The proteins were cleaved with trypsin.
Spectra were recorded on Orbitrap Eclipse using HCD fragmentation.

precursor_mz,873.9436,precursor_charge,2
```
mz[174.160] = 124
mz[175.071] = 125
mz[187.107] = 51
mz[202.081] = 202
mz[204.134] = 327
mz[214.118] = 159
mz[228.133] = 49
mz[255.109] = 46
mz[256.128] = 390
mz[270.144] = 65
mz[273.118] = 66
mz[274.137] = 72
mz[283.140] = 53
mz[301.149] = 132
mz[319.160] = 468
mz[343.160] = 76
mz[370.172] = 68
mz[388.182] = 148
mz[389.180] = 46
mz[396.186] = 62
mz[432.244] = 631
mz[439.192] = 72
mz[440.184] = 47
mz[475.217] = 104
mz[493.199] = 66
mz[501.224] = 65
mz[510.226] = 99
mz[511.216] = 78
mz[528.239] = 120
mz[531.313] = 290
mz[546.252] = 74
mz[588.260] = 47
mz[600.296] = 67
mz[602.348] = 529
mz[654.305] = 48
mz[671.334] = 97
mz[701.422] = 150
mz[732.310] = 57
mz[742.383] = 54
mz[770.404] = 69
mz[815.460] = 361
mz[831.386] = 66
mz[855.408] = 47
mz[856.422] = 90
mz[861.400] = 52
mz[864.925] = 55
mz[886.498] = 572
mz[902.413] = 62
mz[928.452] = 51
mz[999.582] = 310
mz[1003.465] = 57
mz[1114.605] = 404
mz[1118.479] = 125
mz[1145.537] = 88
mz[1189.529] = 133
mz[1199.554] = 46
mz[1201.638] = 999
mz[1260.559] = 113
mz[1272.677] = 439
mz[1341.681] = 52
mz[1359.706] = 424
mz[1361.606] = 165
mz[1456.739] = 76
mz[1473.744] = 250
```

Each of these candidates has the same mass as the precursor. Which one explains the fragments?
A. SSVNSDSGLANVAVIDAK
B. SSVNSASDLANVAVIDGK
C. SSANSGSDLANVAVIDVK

B; SSVNSASDLANVAVIDGK.

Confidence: confident
Peaks accounted for: y2 204.134, y3 319.160, y4 432.244, y5 531.313, y6 602.348, y7 701.422, y8 815.460, y9 886.498, y10 999.582, y11 1114.605, y12 1201.638, y13 1272.677, y14 1359.706, y15 1473.744, b2 175.071, b3 274.137, b4 388.182, b5 475.217, b6 546.252, b9 861.400, b12 1145.537, y2-NH3 187.107, y3-H2O 301.149, y15-NH3 1456.739, b3-H2O 256.128, b4-H2O 370.172, b6-H2O 528.239, b13-NH3 1199.554, NS internal 202.081, VN internal 214.118, NSA-H2O internal 255.109, NSA internal 273.118